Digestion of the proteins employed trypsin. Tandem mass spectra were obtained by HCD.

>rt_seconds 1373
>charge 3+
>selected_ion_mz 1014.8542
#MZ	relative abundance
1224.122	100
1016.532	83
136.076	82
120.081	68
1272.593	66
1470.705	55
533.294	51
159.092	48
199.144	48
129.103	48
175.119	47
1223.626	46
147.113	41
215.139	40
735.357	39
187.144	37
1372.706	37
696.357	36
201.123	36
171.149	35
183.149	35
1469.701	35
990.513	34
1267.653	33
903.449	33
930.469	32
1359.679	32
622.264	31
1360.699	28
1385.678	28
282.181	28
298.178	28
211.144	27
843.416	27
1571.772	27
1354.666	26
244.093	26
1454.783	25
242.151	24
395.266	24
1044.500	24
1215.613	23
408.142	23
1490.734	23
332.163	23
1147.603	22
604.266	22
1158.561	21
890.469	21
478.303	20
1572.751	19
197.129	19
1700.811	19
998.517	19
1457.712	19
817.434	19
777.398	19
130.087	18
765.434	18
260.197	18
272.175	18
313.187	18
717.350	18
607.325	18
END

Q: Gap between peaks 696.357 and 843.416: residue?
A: With a residue mass of 147.068, phenylalanine (F) matches the gap of 147.059.

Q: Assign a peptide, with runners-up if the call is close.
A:
#1 ITYEDLPAIITIQDAINNNSFYGSEIK (almost certain)

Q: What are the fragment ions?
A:
  1016.53 b9
  136.08 Imm-Y
  120.08 Imm-F
  1272.59 y11
  533.29 y5
  129.10 y1-H2O
  147.11 y1
  215.14 b2
  735.36 b6
  187.14 a2
  696.36 y6
  183.15 internal-LP-CO
  903.45 b8
  930.47 y8
  1385.68 y12
  282.18 internal-LPA
  211.14 internal-LP
  843.42 y7
  244.09 internal-QD
  1454.78 b13-NH3
  242.15 internal-IQ
  395.27 internal-LPAI
  1044.50 y9
  408.14 internal-YED
  604.27 b5-H2O
  197.13 b2-H2O
  998.52 b9-H2O
  130.09 y1-NH3
  260.20 y2
  717.35 b6-H2O

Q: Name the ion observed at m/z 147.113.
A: m/z 147.113 is due to y1, that is, the last residue (K), charge 1+.